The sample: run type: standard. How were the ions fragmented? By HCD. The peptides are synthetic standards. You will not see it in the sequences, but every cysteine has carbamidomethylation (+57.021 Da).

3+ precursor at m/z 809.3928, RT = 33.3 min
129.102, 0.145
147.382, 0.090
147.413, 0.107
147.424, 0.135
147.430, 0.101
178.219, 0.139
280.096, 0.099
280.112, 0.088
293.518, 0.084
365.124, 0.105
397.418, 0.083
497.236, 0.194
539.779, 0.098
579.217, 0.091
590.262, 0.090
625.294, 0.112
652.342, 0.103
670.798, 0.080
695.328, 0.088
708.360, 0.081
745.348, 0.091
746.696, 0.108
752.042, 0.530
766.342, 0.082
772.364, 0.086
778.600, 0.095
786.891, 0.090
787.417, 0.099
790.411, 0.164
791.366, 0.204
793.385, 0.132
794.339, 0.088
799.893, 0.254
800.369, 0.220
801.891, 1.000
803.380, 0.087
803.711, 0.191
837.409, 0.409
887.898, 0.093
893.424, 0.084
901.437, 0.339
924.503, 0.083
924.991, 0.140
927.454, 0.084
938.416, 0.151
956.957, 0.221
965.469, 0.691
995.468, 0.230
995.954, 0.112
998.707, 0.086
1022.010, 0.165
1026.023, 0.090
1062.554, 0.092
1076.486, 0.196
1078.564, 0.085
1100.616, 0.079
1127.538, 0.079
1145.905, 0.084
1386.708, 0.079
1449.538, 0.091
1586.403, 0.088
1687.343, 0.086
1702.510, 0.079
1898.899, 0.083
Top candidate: GDPNLQQAPPNTDWRFSQAQR (0.90)
Mods: none
Precursor mass error: +1.8 ppm
Intensity explained: 44%
Residues whose order the peaks leave open: G1-D2, P3-N4, P9-D13, W14-R21
Peak labels: 497.236 = b5; 539.779 = y8^2+; 625.294 = b6; 652.342 = int(PNLQQA); 752.042 = y19^3+; 793.385 = y13-NH3^2+; 801.891 = y13^2+; 803.380 = p-H2O^3+; 803.711 = p-NH3^3+; 837.409 = y14^2+; 901.437 = y15^2+; 956.957 = y16-NH3^2+; 965.469 = y16^2+; 1022.010 = y17^2+